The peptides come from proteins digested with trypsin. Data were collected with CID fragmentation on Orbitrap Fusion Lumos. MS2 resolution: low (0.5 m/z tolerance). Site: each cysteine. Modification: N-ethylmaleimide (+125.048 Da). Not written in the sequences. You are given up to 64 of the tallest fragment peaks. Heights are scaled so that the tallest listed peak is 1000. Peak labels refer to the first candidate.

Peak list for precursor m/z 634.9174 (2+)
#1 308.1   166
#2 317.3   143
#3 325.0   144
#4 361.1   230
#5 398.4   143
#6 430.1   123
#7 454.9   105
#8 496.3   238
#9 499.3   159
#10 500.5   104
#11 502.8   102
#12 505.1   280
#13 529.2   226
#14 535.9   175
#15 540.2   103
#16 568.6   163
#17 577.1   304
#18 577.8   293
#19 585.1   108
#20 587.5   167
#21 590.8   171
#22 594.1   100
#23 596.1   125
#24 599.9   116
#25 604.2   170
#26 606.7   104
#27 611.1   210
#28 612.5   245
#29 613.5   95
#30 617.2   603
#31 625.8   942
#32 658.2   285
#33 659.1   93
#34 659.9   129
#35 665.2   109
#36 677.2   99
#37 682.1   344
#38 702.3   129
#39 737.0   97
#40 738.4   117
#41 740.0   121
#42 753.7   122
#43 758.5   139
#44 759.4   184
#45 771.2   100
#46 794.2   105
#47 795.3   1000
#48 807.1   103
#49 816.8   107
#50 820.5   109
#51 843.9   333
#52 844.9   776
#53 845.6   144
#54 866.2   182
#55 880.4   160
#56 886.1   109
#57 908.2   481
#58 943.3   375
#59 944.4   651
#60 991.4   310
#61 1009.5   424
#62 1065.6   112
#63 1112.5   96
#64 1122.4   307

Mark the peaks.
361.1	y3 +TLK
658.2	y6 +ALI
771.2	y7 +I
499.3	y9 2+ +LI
1112.5	y10 +D
611.1	b5
682.1	b6 +A
795.3	b7 +L
908.2	b8 +I
1009.5	b9 +T
1122.4	b10 +L
594.1	b5-NH3
665.2	b6-NH3
991.4	b9-H2O
625.8	p-H2O 2+
659.1	y6 isotope

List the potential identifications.
RDLIIALITLK, 0.99